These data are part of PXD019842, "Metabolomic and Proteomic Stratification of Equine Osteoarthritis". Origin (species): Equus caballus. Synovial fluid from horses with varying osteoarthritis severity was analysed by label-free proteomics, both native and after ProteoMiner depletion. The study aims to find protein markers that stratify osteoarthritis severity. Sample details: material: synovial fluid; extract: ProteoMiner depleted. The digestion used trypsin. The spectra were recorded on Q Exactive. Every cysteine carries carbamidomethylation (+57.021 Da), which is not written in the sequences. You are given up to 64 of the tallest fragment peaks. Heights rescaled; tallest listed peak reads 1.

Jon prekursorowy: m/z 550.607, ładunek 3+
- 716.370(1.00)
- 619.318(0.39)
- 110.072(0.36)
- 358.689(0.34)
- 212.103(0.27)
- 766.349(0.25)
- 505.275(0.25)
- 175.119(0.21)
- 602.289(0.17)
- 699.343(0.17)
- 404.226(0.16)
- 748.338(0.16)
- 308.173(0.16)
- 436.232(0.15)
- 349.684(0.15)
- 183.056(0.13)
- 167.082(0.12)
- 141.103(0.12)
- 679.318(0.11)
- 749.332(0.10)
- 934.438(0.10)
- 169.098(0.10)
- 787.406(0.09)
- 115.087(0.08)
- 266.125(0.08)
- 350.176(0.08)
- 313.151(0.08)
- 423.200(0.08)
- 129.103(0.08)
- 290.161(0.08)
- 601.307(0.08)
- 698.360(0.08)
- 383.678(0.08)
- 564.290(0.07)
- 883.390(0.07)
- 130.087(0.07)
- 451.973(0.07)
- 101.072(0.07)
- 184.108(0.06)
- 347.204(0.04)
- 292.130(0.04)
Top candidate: GLHQQDSPAPNTGTAR [99%]
Mods: none | Chemical formula: C67H108N24O25 | From protein: Complement C5 (C5, A0A9L0RMF3) | Cleavage: one end was not made by the enzyme
Peak assignments:
101.072 → immonium Q
110.072 → immonium H
141.103 → internal PA-CO
169.098 → internal PA
175.119 → y1
184.108 → internal PN-CO
212.103 → internal PN
266.125 → internal HQ
290.161 → b3-H2O
308.173 → b3
313.151 → internal PNT
347.204 → y3
349.684 → y7-H2O²⁺
350.176 → y7-NH3²⁺
358.689 → y7²⁺
383.678 → b7²⁺
404.226 → y4
423.200 → b8-H2O²⁺
436.232 → b4
505.275 → y5
564.290 → b5
601.307 → y6-H2O
602.289 → y6-NH3
619.318 → y6
679.318 → b6
698.360 → y7-H2O
699.343 → y7-NH3
716.370 → y7
748.338 → b7-H2O
766.349 → b7
787.406 → y8
934.438 → b9